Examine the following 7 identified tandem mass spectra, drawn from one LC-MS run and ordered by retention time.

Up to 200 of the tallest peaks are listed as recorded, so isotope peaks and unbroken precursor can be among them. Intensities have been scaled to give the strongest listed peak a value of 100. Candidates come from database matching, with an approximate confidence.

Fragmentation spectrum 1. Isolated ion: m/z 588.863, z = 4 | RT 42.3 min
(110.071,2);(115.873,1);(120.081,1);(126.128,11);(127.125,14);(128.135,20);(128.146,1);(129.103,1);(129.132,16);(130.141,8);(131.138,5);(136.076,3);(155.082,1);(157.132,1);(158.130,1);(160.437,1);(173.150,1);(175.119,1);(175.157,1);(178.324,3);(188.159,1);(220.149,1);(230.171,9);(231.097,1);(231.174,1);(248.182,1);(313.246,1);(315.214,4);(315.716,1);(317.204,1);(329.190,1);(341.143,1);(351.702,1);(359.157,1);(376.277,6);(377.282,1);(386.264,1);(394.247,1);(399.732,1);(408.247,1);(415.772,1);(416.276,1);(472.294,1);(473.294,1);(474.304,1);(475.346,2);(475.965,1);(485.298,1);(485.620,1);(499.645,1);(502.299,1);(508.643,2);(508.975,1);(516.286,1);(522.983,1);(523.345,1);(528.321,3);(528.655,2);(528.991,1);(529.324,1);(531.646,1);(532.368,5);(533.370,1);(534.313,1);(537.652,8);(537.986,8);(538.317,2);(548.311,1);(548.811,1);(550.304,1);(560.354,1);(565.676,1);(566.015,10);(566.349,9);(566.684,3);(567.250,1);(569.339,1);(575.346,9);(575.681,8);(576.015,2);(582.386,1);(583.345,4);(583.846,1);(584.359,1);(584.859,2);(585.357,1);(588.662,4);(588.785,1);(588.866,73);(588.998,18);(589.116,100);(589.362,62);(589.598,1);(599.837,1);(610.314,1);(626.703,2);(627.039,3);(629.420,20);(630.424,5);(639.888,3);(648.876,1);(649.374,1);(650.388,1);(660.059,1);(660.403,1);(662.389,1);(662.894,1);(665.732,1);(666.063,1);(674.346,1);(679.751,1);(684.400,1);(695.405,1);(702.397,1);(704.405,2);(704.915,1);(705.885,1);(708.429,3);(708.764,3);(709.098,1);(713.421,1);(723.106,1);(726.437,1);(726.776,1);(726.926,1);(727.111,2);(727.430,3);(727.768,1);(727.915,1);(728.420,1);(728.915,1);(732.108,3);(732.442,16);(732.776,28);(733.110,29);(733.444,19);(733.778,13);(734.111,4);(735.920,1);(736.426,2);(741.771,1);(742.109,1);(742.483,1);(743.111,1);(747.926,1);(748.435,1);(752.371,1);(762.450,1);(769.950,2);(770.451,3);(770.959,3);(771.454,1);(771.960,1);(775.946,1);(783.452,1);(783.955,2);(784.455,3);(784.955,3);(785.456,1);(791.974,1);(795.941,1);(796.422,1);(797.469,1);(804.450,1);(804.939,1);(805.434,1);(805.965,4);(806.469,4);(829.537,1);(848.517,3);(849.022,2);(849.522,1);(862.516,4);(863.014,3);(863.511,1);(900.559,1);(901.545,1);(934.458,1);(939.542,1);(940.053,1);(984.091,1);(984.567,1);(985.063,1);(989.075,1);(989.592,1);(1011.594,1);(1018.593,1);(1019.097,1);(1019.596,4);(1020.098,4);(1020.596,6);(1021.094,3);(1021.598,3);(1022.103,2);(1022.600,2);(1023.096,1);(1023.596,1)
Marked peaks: 126.128 -> reporter, 127.125 -> reporter, 128.135 -> reporter, 129.132 -> reporter, 130.141 -> reporter, 131.138 -> reporter, 136.076 -> Y immonium, 230.171 -> intact tag, 231.174 -> intact tag iso1, 315.214 -> y4++, 315.716 -> y4++ iso1, 317.204 -> b1+, 376.277 -> y1+, 377.282 -> y1+ iso1, 475.346 -> y2+, 508.643 -> b7+++, 508.975 -> b7+++ iso1, 532.368 -> y3+, 533.370 -> y3+ iso1, 537.652 -> b8+++, 537.986 -> b8+++ iso1, 538.317 -> b8+++ iso2, 548.311 -> b5++, 548.811 -> b5++ iso1, 575.346 -> b9+++, 575.681 -> b9+++ iso1, 576.015 -> b9+++ iso2, 584.359 -> p-H2O++++, 588.866 -> p++++, 589.116 -> p++++ iso1, 589.362 -> p++++ iso2, 626.703 -> b11+++, 627.039 -> b11+++ iso1, 629.420 -> y4+, 630.424 -> y4+ iso1, 762.450 -> b7++, 797.469 -> b8-NH3++, 805.965 -> b8++, 806.469 -> b8++ iso1, 829.537 -> y6+, 862.516 -> b9++, 863.014 -> b9++ iso1, 863.511 -> b9++ iso2
Peptide call: (tmt)-SYEK(tmt)EK(tmt)ASLPGVK(tmt)
Conf.: 99%
Alternative assignments: none

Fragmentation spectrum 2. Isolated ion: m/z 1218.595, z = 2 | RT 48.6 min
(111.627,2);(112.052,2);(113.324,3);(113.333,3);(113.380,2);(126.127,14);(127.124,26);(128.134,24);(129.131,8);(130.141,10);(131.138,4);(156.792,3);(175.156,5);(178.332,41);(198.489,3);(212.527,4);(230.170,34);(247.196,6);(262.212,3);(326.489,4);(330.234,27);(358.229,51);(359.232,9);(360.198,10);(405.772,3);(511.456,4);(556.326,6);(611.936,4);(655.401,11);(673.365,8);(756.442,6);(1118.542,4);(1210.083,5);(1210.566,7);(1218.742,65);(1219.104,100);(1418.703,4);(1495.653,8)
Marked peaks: 126.127 -> reporter, 127.124 -> reporter, 128.134 -> reporter, 129.131 -> reporter, 130.141 -> reporter, 131.138 -> reporter, 230.170 -> intact tag, 330.234 -> a1+, 358.229 -> b1+, 359.232 -> b1+ iso1, 360.198 -> y3+, 556.326 -> b3+, 655.401 -> b4+, 673.365 -> y6+, 756.442 -> b5+, 1118.542 -> y10+, 1210.083 -> p-NH3++
Peptide call: (tmt)-QPTVTSVC(cam)SETSQELAEGQR
Conf.: 90%
Alternative assignments: none

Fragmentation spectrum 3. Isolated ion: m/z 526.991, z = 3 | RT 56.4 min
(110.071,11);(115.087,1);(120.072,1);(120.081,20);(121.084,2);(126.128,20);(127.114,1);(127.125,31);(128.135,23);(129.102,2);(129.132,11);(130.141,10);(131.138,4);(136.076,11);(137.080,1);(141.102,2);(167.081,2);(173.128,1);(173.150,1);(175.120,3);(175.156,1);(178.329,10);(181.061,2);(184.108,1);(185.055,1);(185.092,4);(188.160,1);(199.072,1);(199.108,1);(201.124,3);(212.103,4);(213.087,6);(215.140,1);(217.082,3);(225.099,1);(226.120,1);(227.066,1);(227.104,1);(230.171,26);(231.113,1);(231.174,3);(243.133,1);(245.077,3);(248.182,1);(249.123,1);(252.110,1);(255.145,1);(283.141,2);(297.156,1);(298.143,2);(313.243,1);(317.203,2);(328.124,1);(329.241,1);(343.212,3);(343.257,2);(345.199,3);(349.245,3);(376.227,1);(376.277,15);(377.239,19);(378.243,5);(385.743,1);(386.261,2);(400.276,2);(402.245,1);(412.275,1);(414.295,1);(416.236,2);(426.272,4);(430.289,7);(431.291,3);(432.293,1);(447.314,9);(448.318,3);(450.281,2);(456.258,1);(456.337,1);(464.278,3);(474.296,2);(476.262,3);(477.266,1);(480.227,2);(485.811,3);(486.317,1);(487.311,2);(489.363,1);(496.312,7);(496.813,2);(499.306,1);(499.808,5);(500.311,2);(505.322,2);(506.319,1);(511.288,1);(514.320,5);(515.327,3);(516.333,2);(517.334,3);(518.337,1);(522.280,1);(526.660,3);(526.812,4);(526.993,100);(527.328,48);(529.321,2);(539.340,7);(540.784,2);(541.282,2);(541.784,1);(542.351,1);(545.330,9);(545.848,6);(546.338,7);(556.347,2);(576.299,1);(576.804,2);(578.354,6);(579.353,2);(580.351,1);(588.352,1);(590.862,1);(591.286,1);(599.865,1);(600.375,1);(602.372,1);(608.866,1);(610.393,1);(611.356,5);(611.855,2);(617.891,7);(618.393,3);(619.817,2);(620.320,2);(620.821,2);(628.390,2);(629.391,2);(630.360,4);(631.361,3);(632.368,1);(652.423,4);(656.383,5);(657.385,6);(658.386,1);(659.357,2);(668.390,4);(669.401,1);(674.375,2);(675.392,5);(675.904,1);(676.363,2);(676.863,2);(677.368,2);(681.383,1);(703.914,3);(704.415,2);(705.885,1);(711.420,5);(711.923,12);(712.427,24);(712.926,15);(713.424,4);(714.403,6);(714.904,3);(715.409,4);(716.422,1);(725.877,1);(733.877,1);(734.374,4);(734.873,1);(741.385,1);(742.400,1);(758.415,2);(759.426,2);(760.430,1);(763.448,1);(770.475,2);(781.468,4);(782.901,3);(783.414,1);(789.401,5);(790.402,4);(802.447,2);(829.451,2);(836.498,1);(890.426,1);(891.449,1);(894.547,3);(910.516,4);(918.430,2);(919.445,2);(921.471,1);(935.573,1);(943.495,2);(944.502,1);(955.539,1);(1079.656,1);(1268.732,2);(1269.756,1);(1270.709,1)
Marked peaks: 126.128 -> reporter, 127.125 -> reporter, 128.135 -> reporter, 129.132 -> reporter, 130.141 -> reporter, 131.138 -> reporter, 136.076 -> Y immonium, 137.080 -> Y immonium iso1, 230.171 -> intact tag, 231.174 -> intact tag iso1, 317.203 -> a1+, 343.212 -> b4++, 345.199 -> b1+, 376.277 -> y1+, 416.236 -> b2+, 464.278 -> b6++, 526.993 -> p+++, 527.328 -> p+++ iso1, 529.321 -> b3+, 539.340 -> y2+, 617.891 -> y8++, 618.393 -> y8++ iso1, 652.423 -> y3+, 668.390 -> b4-NH3+, 763.448 -> y4-H2O+, 781.468 -> y4+, 894.547 -> y5+, 910.516 -> b6-NH3+
Peptide call: (tmt)-DALRLELYK(tmt)
Conf.: 99%
Alternative assignments: none

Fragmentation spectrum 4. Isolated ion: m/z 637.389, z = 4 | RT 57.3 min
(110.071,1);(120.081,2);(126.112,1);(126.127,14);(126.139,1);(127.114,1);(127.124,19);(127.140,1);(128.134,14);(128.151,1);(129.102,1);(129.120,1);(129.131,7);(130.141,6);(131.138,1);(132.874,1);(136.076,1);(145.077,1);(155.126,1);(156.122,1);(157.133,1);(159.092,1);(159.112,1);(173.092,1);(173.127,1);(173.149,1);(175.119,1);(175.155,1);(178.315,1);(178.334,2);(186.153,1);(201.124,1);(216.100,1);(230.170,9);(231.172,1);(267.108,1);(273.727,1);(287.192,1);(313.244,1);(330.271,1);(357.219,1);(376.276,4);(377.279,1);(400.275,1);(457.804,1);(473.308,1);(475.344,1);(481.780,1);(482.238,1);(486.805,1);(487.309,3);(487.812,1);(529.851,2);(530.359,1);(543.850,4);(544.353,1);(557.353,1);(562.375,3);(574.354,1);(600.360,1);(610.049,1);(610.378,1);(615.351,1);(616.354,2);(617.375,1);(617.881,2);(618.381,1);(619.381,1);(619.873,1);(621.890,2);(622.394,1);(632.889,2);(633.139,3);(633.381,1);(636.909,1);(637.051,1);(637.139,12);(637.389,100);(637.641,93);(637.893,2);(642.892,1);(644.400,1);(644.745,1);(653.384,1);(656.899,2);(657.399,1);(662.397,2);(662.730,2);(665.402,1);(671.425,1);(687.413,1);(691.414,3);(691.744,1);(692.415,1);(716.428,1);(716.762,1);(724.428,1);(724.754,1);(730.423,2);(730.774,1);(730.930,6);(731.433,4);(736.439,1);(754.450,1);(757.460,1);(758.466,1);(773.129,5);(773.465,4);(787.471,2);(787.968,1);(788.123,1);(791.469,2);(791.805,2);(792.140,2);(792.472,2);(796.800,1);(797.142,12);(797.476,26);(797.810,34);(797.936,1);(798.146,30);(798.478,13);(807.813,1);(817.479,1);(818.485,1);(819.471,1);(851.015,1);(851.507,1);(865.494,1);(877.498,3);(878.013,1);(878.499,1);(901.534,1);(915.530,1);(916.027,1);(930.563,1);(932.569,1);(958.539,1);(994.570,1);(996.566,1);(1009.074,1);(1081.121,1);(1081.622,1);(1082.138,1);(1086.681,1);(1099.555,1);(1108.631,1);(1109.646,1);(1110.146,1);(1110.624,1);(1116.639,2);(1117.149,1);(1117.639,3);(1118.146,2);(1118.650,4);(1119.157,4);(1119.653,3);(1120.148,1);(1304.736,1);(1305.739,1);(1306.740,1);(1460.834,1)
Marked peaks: 126.127 -> reporter, 127.124 -> reporter, 128.134 -> reporter, 129.131 -> reporter, 130.141 -> reporter, 131.138 -> reporter, 159.092 -> W immonium, 230.170 -> intact tag, 231.172 -> intact tag iso1, 287.192 -> b1+, 376.276 -> y1+, 377.279 -> y1+ iso1, 400.275 -> b2+, 475.344 -> y2+, 487.309 -> b3+, 543.850 -> b6++, 544.353 -> b6++ iso1, 557.353 -> b9+++, 562.375 -> y3+, 616.354 -> b4+, 617.881 -> y6++, 618.381 -> y6++ iso1, 619.381 -> b10+++, 632.889 -> p-H2O++++, 633.139 -> p-NH3++++, 637.389 -> p++++, 637.641 -> p++++ iso1, 637.893 -> p++++ iso2, 644.400 -> y10+++, 656.899 -> b8++, 657.399 -> b8++ iso1, 662.397 -> b11+++, 662.730 -> b11+++ iso1, 687.413 -> y11+++, 691.414 -> y4+, 692.415 -> y4+ iso1, 716.428 -> y12+++, 716.762 -> y12+++ iso1, 724.428 -> b13+++, 730.930 -> y8++, 731.433 -> y8++ iso1, 787.471 -> y9++, 787.968 -> y9++ iso1, 877.498 -> y5+, 878.499 -> y5+ iso1
Peptide call: (tmt)-GLSEK(tmt)LPEK(tmt)WESVK(tmt)
Conf.: 99%
Alternative assignments: none

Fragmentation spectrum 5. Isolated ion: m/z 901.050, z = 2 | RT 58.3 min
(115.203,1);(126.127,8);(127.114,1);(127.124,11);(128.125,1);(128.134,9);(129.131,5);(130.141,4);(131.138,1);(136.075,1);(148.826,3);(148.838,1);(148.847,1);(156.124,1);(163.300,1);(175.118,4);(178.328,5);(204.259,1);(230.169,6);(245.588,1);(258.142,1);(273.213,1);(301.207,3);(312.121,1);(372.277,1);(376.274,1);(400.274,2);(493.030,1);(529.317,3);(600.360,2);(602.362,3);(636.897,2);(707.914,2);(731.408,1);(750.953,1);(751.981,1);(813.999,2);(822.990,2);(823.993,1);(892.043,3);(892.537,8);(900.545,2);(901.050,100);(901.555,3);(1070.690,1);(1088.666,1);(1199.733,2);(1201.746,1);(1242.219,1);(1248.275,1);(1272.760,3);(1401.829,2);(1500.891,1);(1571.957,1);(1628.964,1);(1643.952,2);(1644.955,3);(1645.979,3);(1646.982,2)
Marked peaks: 126.127 -> reporter, 127.124 -> reporter, 128.125 -> reporter, 128.134 -> reporter, 129.131 -> reporter, 130.141 -> reporter, 131.138 -> reporter, 175.118 -> y1+, 230.169 -> intact tag, 258.142 -> internal-GSI, 273.213 -> a1+, 301.207 -> b1+, 372.277 -> a2+, 400.274 -> b2+, 529.317 -> b3+, 600.360 -> b4+, 602.362 -> y6+, 636.897 -> y10++, 707.914 -> b10++, 731.408 -> y7+, 750.953 -> y12++, 813.999 -> b12++, 892.043 -> p-H2O++, 892.537 -> p-NH3++, 901.050 -> p++, 901.555 -> p++ iso1, 1070.690 -> b6+, 1088.666 -> y8+, 1199.733 -> b7+, 1201.746 -> y9+, 1272.760 -> y10+, 1401.829 -> y11+, 1500.891 -> y12+
Peptide call: (tmt)-AVEALK(tmt)EAGSIVR
Conf.: 99%
Alternative assignments: none

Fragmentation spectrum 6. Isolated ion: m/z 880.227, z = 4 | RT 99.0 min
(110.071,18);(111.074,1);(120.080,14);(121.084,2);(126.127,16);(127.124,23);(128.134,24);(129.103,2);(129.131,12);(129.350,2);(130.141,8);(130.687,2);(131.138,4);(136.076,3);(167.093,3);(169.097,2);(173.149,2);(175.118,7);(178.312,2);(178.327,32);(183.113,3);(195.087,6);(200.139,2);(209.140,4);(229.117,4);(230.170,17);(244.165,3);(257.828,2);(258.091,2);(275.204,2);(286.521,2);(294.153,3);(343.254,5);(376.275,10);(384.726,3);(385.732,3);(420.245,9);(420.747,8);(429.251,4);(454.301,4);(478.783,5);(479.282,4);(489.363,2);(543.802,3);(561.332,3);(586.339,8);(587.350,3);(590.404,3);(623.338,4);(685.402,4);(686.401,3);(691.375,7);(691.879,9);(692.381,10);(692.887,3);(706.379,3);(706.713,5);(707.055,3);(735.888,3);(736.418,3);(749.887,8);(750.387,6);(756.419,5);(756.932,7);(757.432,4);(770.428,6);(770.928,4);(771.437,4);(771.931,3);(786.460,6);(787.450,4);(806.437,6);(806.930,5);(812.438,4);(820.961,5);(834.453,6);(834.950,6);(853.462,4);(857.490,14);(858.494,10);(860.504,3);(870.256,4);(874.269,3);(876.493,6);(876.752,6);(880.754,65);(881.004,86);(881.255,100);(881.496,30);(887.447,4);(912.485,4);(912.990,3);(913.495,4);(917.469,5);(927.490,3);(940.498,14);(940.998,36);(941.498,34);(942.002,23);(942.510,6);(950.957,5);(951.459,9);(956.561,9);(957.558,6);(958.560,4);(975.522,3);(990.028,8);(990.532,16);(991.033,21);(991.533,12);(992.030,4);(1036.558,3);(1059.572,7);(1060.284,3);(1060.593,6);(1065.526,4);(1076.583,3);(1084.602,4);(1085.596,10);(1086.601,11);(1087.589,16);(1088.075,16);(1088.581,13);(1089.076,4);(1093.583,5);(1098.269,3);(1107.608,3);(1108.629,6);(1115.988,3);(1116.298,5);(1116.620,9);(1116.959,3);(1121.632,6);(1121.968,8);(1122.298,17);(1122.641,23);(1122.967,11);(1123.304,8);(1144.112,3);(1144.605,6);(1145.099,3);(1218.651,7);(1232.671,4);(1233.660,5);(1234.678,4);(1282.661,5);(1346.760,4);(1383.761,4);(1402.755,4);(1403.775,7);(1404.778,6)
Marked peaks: 110.071 -> H immonium, 111.074 -> H immonium iso1, 120.080 -> F immonium, 121.084 -> F immonium iso1, 126.127 -> reporter, 127.124 -> reporter, 128.134 -> reporter, 129.131 -> reporter, 130.141 -> reporter, 131.138 -> reporter, 175.118 -> y1+, 230.170 -> intact tag, 294.153 -> internal-GHV, 343.254 -> b1+, 561.332 -> y7++, 586.339 -> b4+, 685.402 -> b5+, 686.401 -> b5+ iso1, 691.375 -> y9++, 691.879 -> y9++ iso1, 692.381 -> y9++ iso2, 692.887 -> y9++ iso3, 770.428 -> b13++, 770.928 -> b13++ iso1, 771.437 -> b13++ iso2, 771.931 -> b13++ iso3, 786.460 -> b6+, 857.490 -> b7+, 858.494 -> b7+ iso1, 940.498 -> y15++, 956.561 -> b8+, 957.558 -> b8+ iso1, 958.560 -> b8+ iso2, 990.028 -> y16++, 990.532 -> y16++ iso1, 991.033 -> y16++ iso2, 991.533 -> y16++ iso3, 1085.596 -> b9+, 1086.601 -> b9+ iso1, 1232.671 -> b10+, 1233.660 -> y8-NH3+
Peptide call: (tmt)-LGADVTAVEFLGHVGGVGIDMEISK(tmt)NFQR
Conf.: 99%
Alternative assignments: none

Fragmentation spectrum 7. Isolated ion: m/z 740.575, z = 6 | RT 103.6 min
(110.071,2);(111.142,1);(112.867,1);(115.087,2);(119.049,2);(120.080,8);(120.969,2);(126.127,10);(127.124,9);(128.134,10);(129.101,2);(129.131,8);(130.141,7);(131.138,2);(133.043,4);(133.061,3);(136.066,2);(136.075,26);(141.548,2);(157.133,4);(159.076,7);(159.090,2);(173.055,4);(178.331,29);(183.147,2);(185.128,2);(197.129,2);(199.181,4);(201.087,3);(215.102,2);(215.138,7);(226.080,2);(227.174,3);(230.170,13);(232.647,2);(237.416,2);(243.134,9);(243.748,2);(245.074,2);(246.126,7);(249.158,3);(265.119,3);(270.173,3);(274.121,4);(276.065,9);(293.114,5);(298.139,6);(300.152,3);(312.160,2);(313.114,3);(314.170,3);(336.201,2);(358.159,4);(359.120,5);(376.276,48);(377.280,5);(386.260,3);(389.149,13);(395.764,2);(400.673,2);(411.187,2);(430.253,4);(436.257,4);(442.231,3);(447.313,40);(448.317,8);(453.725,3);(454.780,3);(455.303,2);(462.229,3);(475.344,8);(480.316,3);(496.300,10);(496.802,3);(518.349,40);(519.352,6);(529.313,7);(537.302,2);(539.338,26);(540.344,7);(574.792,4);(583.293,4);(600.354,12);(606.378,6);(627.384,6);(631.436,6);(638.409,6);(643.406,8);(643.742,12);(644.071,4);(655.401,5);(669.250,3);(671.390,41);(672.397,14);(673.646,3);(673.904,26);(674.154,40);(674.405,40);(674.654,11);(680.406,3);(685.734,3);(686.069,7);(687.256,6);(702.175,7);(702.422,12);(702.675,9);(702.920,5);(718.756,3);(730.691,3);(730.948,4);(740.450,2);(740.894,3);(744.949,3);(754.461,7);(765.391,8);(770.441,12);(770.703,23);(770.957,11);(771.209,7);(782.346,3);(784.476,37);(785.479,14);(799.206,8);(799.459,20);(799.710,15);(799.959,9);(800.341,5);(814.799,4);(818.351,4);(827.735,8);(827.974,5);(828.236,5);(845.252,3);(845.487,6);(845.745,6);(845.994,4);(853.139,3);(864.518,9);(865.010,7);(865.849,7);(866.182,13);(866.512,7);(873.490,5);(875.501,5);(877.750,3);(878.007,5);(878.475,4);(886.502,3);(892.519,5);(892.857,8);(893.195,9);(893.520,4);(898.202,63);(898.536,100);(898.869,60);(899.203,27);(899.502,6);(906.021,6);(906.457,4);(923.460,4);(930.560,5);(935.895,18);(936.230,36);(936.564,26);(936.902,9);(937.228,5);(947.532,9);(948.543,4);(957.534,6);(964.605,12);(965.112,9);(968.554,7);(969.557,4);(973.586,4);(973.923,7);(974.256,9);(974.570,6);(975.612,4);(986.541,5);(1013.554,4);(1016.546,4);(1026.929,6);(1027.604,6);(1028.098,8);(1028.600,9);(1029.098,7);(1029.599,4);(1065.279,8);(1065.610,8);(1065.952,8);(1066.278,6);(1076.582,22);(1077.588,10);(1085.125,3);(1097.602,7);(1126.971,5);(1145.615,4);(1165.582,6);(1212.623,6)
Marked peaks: 126.127 -> reporter, 127.124 -> reporter, 128.134 -> reporter, 129.131 -> reporter, 130.141 -> reporter, 131.138 -> reporter, 136.075 -> Y immonium, 230.170 -> intact tag, 300.152 -> internal-EVA, 314.170 -> internal-VVD, 358.159 -> internal-LED, 376.276 -> y1+, 377.280 -> y1+ iso1, 430.253 -> b2+, 436.257 -> internal-PPQI, 447.313 -> y2+, 448.317 -> y2+ iso1, 518.349 -> y3+, 519.352 -> y3+ iso1, 529.313 -> b3+, 600.354 -> b4+, 631.436 -> y4+, 655.401 -> internal-PK(tmt)AE, 671.390 -> b5+, 672.397 -> b5+ iso1, 754.461 -> internal-PK(tmt)AEV, 784.476 -> b6+, 785.479 -> b6+ iso1, 864.518 -> y12++, 875.501 -> y6+, 947.532 -> b7+, 948.543 -> b7+ iso1, 957.534 -> y22+++, 974.570 -> y7+, 1076.582 -> b8+, 1077.588 -> b8+ iso1
Peptide call: (tmt)-AEVAAIYEPPQIGTQNSLELLEDPK(tmt)AEVVDEIAAK(tmt)
Conf.: 90%
Alternative assignments: none

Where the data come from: Species of origin: Homo sapiens. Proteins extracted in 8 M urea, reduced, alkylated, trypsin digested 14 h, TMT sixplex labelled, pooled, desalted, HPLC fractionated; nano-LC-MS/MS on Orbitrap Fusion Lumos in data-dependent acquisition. Digestion enzyme: trypsin. MS instrument: Orbitrap Fusion Lumos | fragmentation: HCD.